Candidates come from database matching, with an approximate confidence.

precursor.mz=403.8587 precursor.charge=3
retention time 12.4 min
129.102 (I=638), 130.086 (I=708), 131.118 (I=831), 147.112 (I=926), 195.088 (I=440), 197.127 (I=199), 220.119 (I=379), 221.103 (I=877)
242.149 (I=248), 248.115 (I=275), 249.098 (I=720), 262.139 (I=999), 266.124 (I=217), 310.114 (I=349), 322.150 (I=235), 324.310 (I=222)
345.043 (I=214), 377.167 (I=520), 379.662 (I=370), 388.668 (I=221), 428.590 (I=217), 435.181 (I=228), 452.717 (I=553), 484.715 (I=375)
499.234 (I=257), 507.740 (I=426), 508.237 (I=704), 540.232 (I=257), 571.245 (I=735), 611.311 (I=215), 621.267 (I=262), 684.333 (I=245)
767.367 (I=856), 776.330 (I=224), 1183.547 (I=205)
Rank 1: IQHM(+15.99)LGHDDK [0.99]
Calculated monoisotopic mass: 1208.5608 Da | Precursor mass error: -5.4 ppm | Bond coverage: 6 of 9 | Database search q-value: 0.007 | Protein's organism: Marchantia polymorpha | Neutral mass: 1208.554 Da | Order not shown by the fragments: I1-Q2, H3-M4, G6-H7
Annotated peaks: 147.11 y1, 262.14 y2, 377.17 y3, 571.25 y5, 684.33 y6, 484.72 y8++, 242.15 b2, 129.10 y1-H2O, 130.09 y1-NH3, 767.37 y7-CH4SO, 452.72 y8-CH4SO++, 540.23 y9-NH3++, 508.24 b4-H2O, 310.11 internal GHD

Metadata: The analysed material came from Marchantia polymorpha. Enzyme used for proteolysis: trypsin. MS/MS on Orbitrap Exploris 480, fragmentation by HCD.